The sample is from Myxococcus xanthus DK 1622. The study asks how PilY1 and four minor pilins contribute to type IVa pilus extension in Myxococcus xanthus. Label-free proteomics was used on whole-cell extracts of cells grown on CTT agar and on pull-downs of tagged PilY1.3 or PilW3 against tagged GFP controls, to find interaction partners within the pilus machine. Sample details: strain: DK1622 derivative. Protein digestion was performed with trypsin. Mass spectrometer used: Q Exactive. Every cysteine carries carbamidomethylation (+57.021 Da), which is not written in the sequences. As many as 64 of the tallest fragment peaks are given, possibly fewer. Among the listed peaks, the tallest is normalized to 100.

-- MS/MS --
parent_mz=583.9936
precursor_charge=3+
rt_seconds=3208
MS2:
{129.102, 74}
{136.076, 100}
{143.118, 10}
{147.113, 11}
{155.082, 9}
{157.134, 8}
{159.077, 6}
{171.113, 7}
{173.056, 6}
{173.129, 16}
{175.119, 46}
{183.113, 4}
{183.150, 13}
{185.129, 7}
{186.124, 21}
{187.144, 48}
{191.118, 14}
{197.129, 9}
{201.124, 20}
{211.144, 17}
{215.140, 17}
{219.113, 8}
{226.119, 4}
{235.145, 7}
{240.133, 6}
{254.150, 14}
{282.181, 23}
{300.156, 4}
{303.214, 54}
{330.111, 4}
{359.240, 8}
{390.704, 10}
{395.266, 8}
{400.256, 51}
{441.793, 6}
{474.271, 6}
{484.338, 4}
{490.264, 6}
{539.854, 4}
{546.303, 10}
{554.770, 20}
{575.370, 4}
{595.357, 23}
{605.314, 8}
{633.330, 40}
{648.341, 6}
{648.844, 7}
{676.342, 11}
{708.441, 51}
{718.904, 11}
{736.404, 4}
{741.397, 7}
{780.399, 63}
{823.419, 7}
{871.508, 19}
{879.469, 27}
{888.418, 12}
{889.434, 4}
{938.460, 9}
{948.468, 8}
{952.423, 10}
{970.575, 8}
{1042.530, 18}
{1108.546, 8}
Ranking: {"AGGKPLALYVFSQDKR": "99%"}
Formula: C80H128N22O22 | Bonds covered: 9 of 15 | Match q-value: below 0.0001 | Observed mass: 1748.959 Da | Order not shown by the fragments: A1-K4, P5-A7, Q13-D14
Labelled peaks: immonium Y = 136.076, int. LA-CO = 157.134, y1 = 175.119, int. PL-CO = 183.150, int. LA = 185.129, int. GK = 186.124, int. PL = 211.144, b6-NH3++ = 254.150, int. PLA = 282.181, y2 = 303.214, y6++ = 390.704, int. PLAL = 395.266, y4 = 546.303, b7 = 595.357, y10-NH3++ = 605.314, y5 = 633.330, b8 = 708.441, y12++ = 718.904, y6 = 780.399, b9 = 871.508, y7 = 879.469, b10 = 970.575, y8 = 1042.530